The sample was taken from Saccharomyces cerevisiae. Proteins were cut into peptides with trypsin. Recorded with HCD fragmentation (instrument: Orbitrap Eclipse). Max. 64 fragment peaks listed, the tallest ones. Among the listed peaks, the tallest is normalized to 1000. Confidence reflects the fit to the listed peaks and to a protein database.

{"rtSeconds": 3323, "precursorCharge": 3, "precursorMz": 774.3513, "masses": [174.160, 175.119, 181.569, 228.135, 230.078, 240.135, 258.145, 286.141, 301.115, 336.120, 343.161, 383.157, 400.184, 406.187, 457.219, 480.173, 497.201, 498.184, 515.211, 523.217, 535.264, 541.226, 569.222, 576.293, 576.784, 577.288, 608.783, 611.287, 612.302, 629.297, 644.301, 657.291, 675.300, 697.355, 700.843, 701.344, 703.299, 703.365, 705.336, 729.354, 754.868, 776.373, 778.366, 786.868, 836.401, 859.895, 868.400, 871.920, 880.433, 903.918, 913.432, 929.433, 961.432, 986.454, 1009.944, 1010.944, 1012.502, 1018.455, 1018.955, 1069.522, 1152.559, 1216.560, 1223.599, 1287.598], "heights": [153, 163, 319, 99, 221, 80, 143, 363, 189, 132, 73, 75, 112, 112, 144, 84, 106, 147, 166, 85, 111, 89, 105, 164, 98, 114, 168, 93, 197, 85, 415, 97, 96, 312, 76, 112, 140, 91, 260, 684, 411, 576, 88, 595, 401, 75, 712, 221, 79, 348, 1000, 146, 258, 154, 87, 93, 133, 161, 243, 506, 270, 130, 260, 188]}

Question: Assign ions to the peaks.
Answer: 175.119 = y1, 406.187 = y3, 576.293 = y4, 705.336 = y5, 776.373 = y6, 913.432 = y7, 457.219 = y7^2, 1012.502 = y8, 1069.522 = y9, 535.264 = y9^2, 1216.560 = y10, 608.783 = y10^2, 1287.598 = y11, 644.301 = y11^2, 700.843 = y12^2, 729.354 = y13^2, 786.868 = y14^2, 868.400 = y15^2, 903.918 = y16^2, 961.432 = y17^2, 1018.455 = y18^2, 286.141 = b3, 400.184 = b4, 515.211 = b5, 1152.559 = y10-64, 576.784 = y10-64^2, 1223.599 = y11-64, 612.302 = y11-64^2, 697.355 = y13-64^2, 754.868 = y14-64^2, 836.401 = y15-64^2, 871.920 = y16-64^2, 929.433 = y17-64^2, 986.454 = y18-64^2, 1009.944 = y18-17^2, 383.157 = b4-17, 497.201 = b5-18, 498.184 = b5-17, 569.222 = b6-17, 258.145 = a3, 228.135 = internal-LN, 230.078 = internal-ND, 301.115 = internal-NDA, 336.120 = internal-YDG, 343.161 = internal-LND, 577.288 = y10-64^2 M+1, 701.344 = y12^2 M+1, 1018.955 = y18^2 M+1

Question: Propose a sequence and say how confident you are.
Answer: DGLNDAYDGLAM[Oxidation]GVHAEK[Acetyl]C[Carbamidomethyl]AR
How sure: 99%

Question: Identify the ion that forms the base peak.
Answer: Ion: y7. m/z: 913.432. Corresponds to the last 7 residues (HAEKCAR), charge 1+.

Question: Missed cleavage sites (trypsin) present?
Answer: Zero.

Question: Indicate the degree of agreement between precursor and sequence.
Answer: Theory gives m/z 774.3477; the error is then +4.7 ppm.

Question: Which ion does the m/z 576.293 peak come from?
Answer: m/z 576.293 is labelled y4, which refers to the last 4 residues (KCAR), charge 1+.